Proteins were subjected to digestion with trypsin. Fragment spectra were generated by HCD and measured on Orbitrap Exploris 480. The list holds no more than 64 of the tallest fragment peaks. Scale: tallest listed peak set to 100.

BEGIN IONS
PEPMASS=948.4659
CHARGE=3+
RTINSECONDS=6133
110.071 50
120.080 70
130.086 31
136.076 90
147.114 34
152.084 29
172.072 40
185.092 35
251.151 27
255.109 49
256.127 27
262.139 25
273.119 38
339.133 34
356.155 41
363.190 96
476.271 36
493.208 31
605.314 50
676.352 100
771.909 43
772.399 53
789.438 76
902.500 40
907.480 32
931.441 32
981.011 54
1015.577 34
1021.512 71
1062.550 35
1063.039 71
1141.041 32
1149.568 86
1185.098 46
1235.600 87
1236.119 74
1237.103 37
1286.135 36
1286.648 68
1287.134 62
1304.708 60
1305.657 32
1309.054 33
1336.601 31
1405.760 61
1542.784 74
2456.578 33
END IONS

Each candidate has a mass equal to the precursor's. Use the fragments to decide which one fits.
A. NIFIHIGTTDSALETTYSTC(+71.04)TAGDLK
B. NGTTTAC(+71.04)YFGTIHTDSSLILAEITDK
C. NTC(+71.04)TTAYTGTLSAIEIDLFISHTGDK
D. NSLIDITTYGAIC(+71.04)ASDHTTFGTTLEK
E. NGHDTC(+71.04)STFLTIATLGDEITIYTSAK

Pick B, NGTTTAC(+71.04)YFGTIHTDSSLILAEITDK. Compare the matched b and y ions: 1 for A, 20 for B, 2 for C, 3 for D and 2 for E.

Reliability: very likely, 90%
Annotation:
110.07: imm H
120.08: imm F
130.09: y1-NH3+
136.08: imm Y
147.11: y1+
172.07: b2+
251.15: int IH
255.11: b3-H2O+
262.14: y2+
273.12: b3+
356.16: b4-H2O+
363.19: y3+
476.27: y4+
605.31: y5+
676.35: y6+
771.91: y14++
772.40: y7-NH3+
789.44: y7+
907.48: y17++
981.01: y18++
1062.55: y19++
1141.04: y20-NH3++
1149.57: y20++
1185.10: y21++
1235.60: y22++
1286.14: y23++
1286.65: y23++ isotope
1304.71: y12+
1405.76: y13+
1542.78: y14+